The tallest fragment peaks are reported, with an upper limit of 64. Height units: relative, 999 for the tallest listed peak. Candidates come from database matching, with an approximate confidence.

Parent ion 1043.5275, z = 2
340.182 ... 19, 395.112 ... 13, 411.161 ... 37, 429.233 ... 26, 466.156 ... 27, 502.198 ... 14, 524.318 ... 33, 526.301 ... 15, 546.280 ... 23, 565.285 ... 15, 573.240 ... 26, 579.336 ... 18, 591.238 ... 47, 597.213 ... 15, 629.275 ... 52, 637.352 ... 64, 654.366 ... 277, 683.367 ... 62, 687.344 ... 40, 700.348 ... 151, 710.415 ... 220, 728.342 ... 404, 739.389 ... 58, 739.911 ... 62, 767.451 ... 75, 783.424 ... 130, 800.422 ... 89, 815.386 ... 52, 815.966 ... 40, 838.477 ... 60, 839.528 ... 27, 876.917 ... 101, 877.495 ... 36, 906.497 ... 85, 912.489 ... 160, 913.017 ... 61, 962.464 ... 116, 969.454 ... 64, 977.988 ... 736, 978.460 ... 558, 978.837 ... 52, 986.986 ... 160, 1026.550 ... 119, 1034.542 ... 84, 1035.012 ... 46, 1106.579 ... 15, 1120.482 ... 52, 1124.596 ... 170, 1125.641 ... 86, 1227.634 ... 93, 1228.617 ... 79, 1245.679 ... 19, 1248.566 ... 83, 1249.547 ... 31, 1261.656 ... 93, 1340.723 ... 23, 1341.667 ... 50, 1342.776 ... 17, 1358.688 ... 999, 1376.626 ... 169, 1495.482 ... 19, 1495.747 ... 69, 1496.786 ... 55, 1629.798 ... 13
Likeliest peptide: VYAGAEHPHSAQQPRPLDI
Posterior probability: 99%
Molecular formula: C92H140N28O28
Theoretical neutral mass: 2085.0392 Da
Matched intensity: 58%
Precursor neutral mass: 2085.040 Da
Stretches of unproven order: V1-Y2, G4-E6, S10-A11, P14-R15, P16-D18
Interpreted peaks: 573.240 (b(6)-H2O+) | 710.415 (y(6)+) | 728.342 (b(7)+) | 739.389 (y(13)-H2O++) | 815.386 (b(15)++) | 838.477 (y(7)+) | 876.917 (y(16)++) | 912.489 (y(17)++) | 962.464 (b(9)+) | 969.454 (b(18)-NH3++) | 977.988 (b(18)++) | 1034.542 (precursor-H2O++) | 1035.012 (precursor-NH3++) | 1106.579 (y(10)-H2O+) | 1120.482 (b(11)+) | 1124.596 (y(10)+) | 1248.566 (b(12)+) | 1261.656 (y(11)+) | 1340.723 (y(12)-H2O+) | 1341.667 (y(12)-NH3+) | 1358.688 (y(12)+) | 1376.626 (b(13)+) | 1495.747 (y(13)+) | 1629.798 (b(15)+)

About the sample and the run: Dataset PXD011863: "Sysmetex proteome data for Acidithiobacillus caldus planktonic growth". The biological material was derived from Acidithiobacillus caldus. Part of a biomining project studying planktonic and mineral-attached (biofilm) cells of acidophilic bacteria during chalcopyrite bioleaching, alone or in combinations and inoculation orders. This dataset holds proteomes of planktonic Acidithiobacillus caldus cells. Sample details: material: planktonic cells. Digestion: trypsin. Data were collected on LTQ Orbitrap Elite. Multiply charged fragments may be listed at their singly charged m/z, since the data were charge-deconvoluted.